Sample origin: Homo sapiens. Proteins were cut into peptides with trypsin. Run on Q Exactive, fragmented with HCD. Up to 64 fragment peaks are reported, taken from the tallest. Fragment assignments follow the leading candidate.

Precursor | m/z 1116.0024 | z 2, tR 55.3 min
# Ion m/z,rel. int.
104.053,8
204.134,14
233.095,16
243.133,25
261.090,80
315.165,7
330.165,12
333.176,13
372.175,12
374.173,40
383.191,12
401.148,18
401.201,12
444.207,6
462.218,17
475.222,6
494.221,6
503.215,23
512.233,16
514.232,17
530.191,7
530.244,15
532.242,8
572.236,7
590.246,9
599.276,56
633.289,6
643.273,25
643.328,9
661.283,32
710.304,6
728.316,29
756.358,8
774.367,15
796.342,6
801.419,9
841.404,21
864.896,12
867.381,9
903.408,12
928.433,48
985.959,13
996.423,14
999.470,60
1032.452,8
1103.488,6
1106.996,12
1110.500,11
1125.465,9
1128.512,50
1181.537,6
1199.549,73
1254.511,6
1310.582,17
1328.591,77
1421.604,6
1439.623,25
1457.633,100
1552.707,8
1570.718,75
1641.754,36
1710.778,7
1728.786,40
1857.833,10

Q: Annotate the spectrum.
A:
ion	m/z
y2 +GK	204.13
y3 +E	333.18
y4 +E	462.22
y5 +H	599.28
y6 +E	728.32
y7 +L	841.40
y8 +S	928.43
y9 +A	999.47
y10 +E	1128.51
y11 +A	1199.55
y12 +E	1328.59
y13 +E	1457.63
y14 +L	1570.72
y15 +A	1641.75
y16 +S	1728.79
y16^2+	864.90
y17 +Q[Deamidated]	1857.83
y18^2+ +L	985.96
b2 +ME	261.09
b3 +L	374.17
b4 +Q[Deamidated]	503.22
b5 +S	590.25
b6 +A	661.28
b7 +L	774.37
b8 +E	903.41
b9 +E	1032.45
b10 +A	1103.49
y3-H2O	315.17
y4-H2O	444.21
y6-H2O	710.30
y10-H2O	1110.50
y11-H2O	1181.54
y12-H2O	1310.58
y13-H2O	1439.62
y14-H2O	1552.71
y16-H2O	1710.78
b5-H2O	572.24
b6-H2O	643.27
b7-H2O	756.36
a2	233.10
a4	475.22
a6	633.29
p-H2O^2+	1107.00
int(EL)	243.13
int(LQ[Deamidated]S)	330.17
int(ELQ[Deamidated])	372.18
int(LQ[Deamidated]SA)	401.20
imm M	104.05

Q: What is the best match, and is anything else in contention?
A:
  MELQ[Deamidated]SALEEAEASLEHEEGK - 99%